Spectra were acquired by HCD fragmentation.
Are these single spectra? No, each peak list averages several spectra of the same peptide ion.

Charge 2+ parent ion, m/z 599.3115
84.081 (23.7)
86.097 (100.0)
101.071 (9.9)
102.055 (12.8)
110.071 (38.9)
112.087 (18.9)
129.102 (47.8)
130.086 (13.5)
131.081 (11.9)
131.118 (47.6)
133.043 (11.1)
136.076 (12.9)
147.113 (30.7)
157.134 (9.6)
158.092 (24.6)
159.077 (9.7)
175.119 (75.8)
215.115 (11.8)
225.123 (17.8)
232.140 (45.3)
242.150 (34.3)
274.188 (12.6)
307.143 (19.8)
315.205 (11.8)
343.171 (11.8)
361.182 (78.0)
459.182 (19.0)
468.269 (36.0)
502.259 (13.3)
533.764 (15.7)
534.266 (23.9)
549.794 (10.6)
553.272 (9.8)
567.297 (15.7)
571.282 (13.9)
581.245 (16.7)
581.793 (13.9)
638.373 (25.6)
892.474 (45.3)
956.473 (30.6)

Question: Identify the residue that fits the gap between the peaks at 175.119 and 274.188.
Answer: The two peaks differ by 99.069; this matches valine (V), residue mass 99.068.

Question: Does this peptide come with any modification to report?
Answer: Yes: oxidation on M5.

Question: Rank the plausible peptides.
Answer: LQGNM(+15.99)GIGHVR (almost certain)

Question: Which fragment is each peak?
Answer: y1 (175.119); y2 (274.188); y4 (468.269); y6 (638.373); y9 (956.473); b2 (242.150); y1-NH3 (158.092); y9-CH4SO (892.474); b2-NH3 (225.123); b6-CH4SO (553.272); imm L/I (86.097); imm Q (101.071); imm H (110.071); imm R-NH3 (112.087)

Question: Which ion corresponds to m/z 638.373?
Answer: m/z 638.373 corresponds to y6, i.e. the last 6 residues (GIGHVR), charge 1+.

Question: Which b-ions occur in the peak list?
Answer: b2.

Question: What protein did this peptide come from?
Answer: Amidophosphoribosyltransferase (purF, P0AG16), residues 64 to 74.

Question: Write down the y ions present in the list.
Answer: y1, y2, y4, y6 and y9.